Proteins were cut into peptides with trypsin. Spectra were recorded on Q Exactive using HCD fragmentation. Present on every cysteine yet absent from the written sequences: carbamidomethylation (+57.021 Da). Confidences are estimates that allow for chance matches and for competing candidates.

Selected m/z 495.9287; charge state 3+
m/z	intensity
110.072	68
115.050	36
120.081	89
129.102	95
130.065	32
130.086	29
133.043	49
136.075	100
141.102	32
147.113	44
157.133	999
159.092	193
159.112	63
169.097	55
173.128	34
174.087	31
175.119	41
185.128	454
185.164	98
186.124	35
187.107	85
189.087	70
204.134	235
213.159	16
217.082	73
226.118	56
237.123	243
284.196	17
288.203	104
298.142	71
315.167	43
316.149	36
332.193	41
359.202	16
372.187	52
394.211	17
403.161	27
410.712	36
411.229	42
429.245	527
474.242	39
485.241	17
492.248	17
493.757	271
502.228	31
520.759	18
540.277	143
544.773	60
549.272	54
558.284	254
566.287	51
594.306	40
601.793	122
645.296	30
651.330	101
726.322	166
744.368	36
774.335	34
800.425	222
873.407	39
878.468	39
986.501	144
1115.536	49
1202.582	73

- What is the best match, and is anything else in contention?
  ALVSEWK[+114.0429]EPQGK (99%)

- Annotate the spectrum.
  157.133 is a2 | 429.245 is y4 | 185.128 is b2 | 493.757 is y7 2+ | 558.284 is y5 | 204.134 is y2 | 800.425 is y6 | 159.092 is immonium W | 986.501 is y7 | 540.277 is y5-H2O | 601.793 is y9 2+ | 651.330 is y10 2+ | 185.164 is int. LV-CO | 129.102 is y1-H2O | 187.107 is y2-NH3 | 217.082 is int. SE | 1202.582 is y9 | 298.142 is int. VSE-H2O | 189.087 is int. SE-CO | 226.118 is int. PQ | 549.272 is y8-H2O 2+ | 372.187 is int. K[+114.0429]E | 1115.536 is y8 | 147.113 is y1 | 315.167 is y3-NH3 | 332.193 is y3 | 316.149 is int. VSE | 186.124 is y2-H2O | 502.228 is int. VSEW | 645.296 is int. SEWK[+114.0429] | 130.086 is y1-NH3 | 403.161 is int. SEW | 520.759 is b8-NH3 2+ | 485.241 is y7-NH3 2+ | 284.196 is b3 | 213.159 is int. LV

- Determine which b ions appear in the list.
  b2 and b3.

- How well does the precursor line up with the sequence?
  The calculated m/z is 495.9281, so the error is +1.3 ppm.

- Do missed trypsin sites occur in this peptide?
  No missed cleavages.